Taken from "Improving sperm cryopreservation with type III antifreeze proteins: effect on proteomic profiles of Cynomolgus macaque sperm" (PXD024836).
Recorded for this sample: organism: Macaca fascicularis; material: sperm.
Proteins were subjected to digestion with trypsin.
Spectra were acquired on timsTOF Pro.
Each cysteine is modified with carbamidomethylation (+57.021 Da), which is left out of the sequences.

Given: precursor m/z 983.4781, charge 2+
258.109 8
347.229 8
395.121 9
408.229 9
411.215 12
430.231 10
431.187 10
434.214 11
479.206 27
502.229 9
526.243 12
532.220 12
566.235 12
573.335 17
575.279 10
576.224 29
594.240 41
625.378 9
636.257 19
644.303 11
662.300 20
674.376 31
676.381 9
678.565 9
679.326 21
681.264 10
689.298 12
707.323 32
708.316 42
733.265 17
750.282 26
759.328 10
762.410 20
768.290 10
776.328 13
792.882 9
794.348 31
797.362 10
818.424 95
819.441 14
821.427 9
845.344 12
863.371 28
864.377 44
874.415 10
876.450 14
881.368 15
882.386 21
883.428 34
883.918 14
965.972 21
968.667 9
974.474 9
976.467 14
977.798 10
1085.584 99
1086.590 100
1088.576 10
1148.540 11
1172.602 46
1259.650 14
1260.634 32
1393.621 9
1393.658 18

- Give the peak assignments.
  y5: 573.34
y6 +T: 674.38
y8 +GS: 818.42
y11 +PGL: 1085.58
y12 +S: 1172.60
y13 +S: 1259.65
y17^2: 883.43
b4: 479.21
b5 +D: 594.24
b6 +I: 707.32
b7 +S: 794.35
b8 +S: 881.37
b11 +PGL: 1148.54
b14 +GST: 1393.66
y16-18^2: 792.88
y17-18^2: 874.42
b5-18: 576.22
b6-18: 689.30
b7-18: 776.33
b8-18: 863.37
a6: 679.33
p-18^2: 974.47
y11+i: 1086.59

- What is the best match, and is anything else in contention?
  SIYDDISSPGLGSTPLTSR
Match probability: 99%
Alternatives: n/a

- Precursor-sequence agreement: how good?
  Calculated m/z 983.4918 implies an error of -14.0 ppm.

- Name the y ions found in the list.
  y5, y6, y8, y11, y12, y13 and y17.

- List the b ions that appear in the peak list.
  b4, b5, b6, b7, b8, b11 and b14.